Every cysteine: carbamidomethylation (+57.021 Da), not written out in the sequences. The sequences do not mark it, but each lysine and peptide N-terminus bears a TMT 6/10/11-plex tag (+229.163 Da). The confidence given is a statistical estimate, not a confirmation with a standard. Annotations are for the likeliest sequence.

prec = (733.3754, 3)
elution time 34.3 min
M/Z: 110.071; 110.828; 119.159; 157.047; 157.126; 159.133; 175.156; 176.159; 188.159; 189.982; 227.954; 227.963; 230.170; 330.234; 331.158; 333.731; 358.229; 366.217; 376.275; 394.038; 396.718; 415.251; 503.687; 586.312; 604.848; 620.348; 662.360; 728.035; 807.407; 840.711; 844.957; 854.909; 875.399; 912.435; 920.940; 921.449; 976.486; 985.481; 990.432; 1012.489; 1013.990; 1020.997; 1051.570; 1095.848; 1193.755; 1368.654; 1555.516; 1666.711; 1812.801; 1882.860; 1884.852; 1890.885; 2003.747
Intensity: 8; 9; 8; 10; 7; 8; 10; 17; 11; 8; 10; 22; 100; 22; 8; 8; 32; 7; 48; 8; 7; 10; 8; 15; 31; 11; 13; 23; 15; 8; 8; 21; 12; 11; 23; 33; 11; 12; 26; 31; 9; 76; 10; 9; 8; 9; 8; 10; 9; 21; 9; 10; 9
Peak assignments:
mz,ion
376.275,y1
620.348,y3
604.848,y7^2+
662.360,y8^2+
920.940,y14^2+
358.229,b1
415.251,b2
586.312,b4
875.399,b7
990.432,b8
912.435,y14-17^2+
330.234,a1
230.170,tag ion
921.449,y14^2+ M+1
Likeliest peptide: QGGNSSDDSSGKEDK (99%)
Mods: only the fixed ones; Molecular formula: C80[13C]12H151N22[15N]3O36; Monoisotopic mass: 2197.1067 Da; Error: -1.1 ppm; Intensity explained: 44%; Backbone bonds with an ion: 7 of 14; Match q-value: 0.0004; Taxon: Drosophila melanogaster; Neutral mass: 2197.104 Da

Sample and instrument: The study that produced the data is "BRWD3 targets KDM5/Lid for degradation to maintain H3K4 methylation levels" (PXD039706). In terms of species, the sample is from Drosophila melanogaster. Cleavage enzyme: trypsin. Instrument: Orbitrap Fusion (fragmentation by HCD).